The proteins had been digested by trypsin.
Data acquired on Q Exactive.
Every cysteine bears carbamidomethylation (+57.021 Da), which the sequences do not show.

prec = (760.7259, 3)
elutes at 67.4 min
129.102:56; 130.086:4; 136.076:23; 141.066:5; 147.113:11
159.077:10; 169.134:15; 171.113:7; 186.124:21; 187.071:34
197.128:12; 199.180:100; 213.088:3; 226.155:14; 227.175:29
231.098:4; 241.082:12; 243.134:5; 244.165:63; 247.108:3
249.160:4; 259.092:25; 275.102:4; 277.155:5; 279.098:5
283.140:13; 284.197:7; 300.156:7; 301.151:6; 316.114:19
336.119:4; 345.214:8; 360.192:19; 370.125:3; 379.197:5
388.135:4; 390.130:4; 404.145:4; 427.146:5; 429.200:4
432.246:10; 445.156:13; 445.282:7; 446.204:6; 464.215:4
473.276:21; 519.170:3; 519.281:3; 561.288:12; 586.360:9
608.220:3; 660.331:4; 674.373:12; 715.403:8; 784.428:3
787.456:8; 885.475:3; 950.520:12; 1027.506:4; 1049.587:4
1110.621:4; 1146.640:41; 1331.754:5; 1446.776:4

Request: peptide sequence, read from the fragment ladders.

Precursor (3+) at m/z 760.7259: neutral mass 2279.156 Da.

From a start of water plus a proton (19.018), the y ions read from the C-terminal end:
y1 147.113: +128.095 = K
y2 244.165: +97.052 = P
y3 345.214: +101.049 = T
y4 432.246: +87.032 = S
y5 561.288: +129.042 = E
y6 674.373: +113.085 = L/I
y7 787.456: +113.083 = L/I
y8 950.520: +163.064 = Y
y9 1049.587: +99.067 = V
y10 1146.640: +97.053 = P
y12 1331.754: +185.114 = a gap that could be G + K
y13 1446.776: +115.022 = D
Last y -> MH+ (whole peptide): 833.39 = a gap (residues unknown)

The b ions, taken from the N-terminus, build up from a proton (1.007):
b2 227.175: +226.168 = a gap consistent with L/I + L/I
b3 284.197: +57.022 = G

The complement of y 1446.776 lies 550.20 from b 284.197: a gap (residues unknown)

Result: [226.168]G[550.20]D[185.114]PVYLLESTPK, incomplete where a mass is shown. Mass does not tell L from I, so L stands for either.

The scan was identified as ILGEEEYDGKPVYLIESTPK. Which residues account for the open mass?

226.168 Da is IL, whose residues add up to 226.168.
550.20 Da is EEEY, whose residues add up to 550.191.
185.114 Da is GK, whose residues add up to 185.116.
Calculated mass 2279.157 Da; observed 2279.156 Da.

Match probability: 99%
Peak assignments:
- 129.102: y1-H2O+
- 130.086: y1-NH3+
- 136.076: imm. Y
- 147.113: y1+
- 159.077: int(GE-CO)
- 169.134: int(PV-CO)
- 171.113: int(LG)
- 186.124: int(GK)
- 187.071: int(GE)
- 197.128: int(PV)
- 199.180: a2+
- 226.155: y2-H2O+
- 227.175: b2+
- 231.098: int(EE-CO)
- 241.082: int(EE-H2O)
- 243.134: int(IE)
- 244.165: y2+
- 249.160: int(YL-CO)
- 259.092: int(EE)
- 277.155: int(YL)
- 279.098: int(YD)
- 284.197: b3+
- 300.156: int(LGE)
- 301.151: int(DGK)
- 316.114: int(GEE)
- 336.119: int(YDG)
- 345.214: y3+
- 360.192: int(PVY)
- 370.125: int(EEE-H2O)
- 388.135: int(EEE)
- 429.200: int(LGEE)
- 432.246: y4+
- 445.156: int(GEEE)
- 464.215: int(YDGK)
- 473.276: int(PVYL)
- 519.281: int(YLIE)
- 561.288: y5+
- 586.360: int(PVYLI)
- 674.373: y6+
- 715.403: int(PVYLIE)
- 787.456: y7+
- 950.520: y8+
- 1027.506: y18++
- 1049.587: y9+
- 1146.640: y10+
- 1331.754: y12+
- 1446.776: y13+